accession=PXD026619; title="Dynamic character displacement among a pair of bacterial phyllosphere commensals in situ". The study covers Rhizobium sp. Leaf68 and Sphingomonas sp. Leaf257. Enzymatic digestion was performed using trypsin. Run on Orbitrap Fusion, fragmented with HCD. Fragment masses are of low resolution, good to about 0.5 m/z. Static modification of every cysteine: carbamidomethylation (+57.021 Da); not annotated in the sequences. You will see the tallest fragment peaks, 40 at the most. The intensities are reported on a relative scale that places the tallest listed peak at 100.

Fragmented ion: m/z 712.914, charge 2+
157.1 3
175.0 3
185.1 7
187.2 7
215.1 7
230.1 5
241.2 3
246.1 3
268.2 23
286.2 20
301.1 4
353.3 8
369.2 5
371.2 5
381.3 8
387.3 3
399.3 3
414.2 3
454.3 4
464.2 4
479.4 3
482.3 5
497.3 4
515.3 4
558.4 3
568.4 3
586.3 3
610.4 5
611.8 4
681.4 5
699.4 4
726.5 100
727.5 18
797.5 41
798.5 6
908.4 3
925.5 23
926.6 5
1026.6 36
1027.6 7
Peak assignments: 175.0 (y1 +R), 246.1 (y2 +A), 558.4 (y5 +AQI), 726.5 (y7 +PA), 797.5 (y8 +A), 925.5 (y9 +Q), 1026.6 (y10 +T), 185.1 (b2 +LA), 286.2 (b3 +T), 399.3 (b4 +I), 699.4 (b7 +TQA), 908.4 (y9-NH3), 268.2 (b3-H2O), 381.3 (b4-H2O), 482.3 (b5-H2O), 610.4 (b6-H2O), 681.4 (b7-H2O), 371.2 (a4), 727.5 (y7 13C), 798.5 (y8 13C), 926.6 (y9 13C), 1027.6 (y10 13C)
Ranking:
1. LATITQAPAAQIAR, 0.95
Molecular formula: C62H109N19O19 | Monoisotopic mass: 1423.8147 Da | Backbone bonds with an ion: 9 of 13 | Order not shown by the fragments: L1-A2, P8-A9, A10-I12